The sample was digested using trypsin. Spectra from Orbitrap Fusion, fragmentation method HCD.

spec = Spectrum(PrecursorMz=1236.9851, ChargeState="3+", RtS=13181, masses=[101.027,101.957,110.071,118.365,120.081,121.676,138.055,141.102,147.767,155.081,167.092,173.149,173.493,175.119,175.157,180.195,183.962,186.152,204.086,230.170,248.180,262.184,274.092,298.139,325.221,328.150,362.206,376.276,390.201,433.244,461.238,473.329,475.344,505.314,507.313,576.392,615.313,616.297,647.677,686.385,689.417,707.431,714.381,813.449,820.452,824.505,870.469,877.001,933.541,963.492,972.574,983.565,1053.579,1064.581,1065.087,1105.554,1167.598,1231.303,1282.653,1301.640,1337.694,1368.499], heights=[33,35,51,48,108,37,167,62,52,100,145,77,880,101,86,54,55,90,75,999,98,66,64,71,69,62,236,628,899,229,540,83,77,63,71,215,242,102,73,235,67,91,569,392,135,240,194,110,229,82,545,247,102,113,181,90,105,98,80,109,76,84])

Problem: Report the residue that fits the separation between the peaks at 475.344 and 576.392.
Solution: The peaks are 101.048 apart, matching threonine (T) with residue mass 101.048.

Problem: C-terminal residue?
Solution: Lysine (K).

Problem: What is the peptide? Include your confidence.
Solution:
#1 (+229.16)-C(+57.02)APGVVGPAEADIDFDIIK(+229.16)NDNDTFTVK(+229.16) (prob. 0.99)

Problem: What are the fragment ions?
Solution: imm F (120.081), internal-PG (155.081), cleaved tag (230.170), internal-PAE (298.139), a1 (362.206), y1 (376.276), b1 (390.201), a2 (433.244), b2 (461.238), y2 (475.344), y3 (576.392), b4 (615.313), a5 (686.385), b5 (714.381), b6 (813.449), y10 2+ (820.452), y5 (824.505), b7 (870.469), y11 2+ (877.001), y12 2+ (933.541), y7 (1053.579), y14 2+ (1064.581), y14 2+ M+1 (1065.087), b10 (1167.598), parent-NH3 3+ (1231.303), y9 (1282.653)

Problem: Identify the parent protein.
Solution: Filamin C (FLNC, A0A8D0QL10), residues 827 to 854; it is shared, with other genes numbering 10.

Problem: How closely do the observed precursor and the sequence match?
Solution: With a calculated m/z of 1236.9848, the error comes to +0.3 ppm.

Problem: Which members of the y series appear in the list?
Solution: y1, y2, y3, y5, y7, y9, y10, y11, y12 and y14.